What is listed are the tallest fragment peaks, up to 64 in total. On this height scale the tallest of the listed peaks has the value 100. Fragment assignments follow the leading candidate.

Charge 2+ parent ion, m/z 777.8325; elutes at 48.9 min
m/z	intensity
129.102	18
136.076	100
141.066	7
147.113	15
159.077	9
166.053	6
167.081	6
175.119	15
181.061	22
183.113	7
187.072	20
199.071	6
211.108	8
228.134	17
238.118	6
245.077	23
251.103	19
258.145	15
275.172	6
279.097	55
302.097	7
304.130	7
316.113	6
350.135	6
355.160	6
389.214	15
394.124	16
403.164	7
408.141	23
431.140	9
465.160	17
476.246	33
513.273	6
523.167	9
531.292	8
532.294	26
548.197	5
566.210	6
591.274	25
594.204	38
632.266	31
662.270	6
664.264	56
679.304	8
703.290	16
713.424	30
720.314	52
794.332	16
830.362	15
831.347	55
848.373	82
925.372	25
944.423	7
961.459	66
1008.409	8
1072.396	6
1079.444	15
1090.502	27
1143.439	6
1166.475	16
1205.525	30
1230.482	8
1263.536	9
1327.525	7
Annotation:
  147.113 y1 +K
  275.172 y2 +Q
  679.304 y5 +EM(ox)Q
  794.332 y6 +D
  925.372 y7 +M
  1072.396 y8 +M(ox)
  1143.439 y9 +A
  1230.482 y10 +S
  1327.525 y11 +P
  664.264 y11 2+
  228.134 b2 +LN
  129.102 y1-H2O
  258.145 y2-NH3
  662.270 y5-NH3
  1008.409 y8-CH4SO
  1079.444 y9-CH4SO
  1166.475 y10-CH4SO
  1263.536 y11-CH4SO
  632.266 y11-CH4SO 2+
  211.108 b2-NH3
Top hit: LNPSAM(ox)MDEM(ox)QQK
Posterior probability: 0.98
Other possibilities: nothing close
Modifications: oxidation on M6 and oxidation on M10; Mass error: -1.3 ppm; Explained intensity: 24%; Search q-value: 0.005; Residues the ladder does not order: L1-N2, E9-Q11

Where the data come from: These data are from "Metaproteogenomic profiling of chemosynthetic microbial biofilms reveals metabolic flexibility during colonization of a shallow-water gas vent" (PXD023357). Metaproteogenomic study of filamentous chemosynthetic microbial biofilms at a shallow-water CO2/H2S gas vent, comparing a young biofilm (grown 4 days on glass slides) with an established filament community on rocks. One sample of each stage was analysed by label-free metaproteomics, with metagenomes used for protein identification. Experimental condition: organism: microbial mat metagenome (Epsilon- and Gammaproteobacteria); material: filamentous microbial biofilm; setting: shallow-water marine gas vent, about 3 m depth; extract: total protein, Laemmli buffer and urea, in-gel trypsin digest; method: label-free nanoLC-MS/MS, C18, Q Exactive HF, data-dependent acquisition. The protease here was trypsin.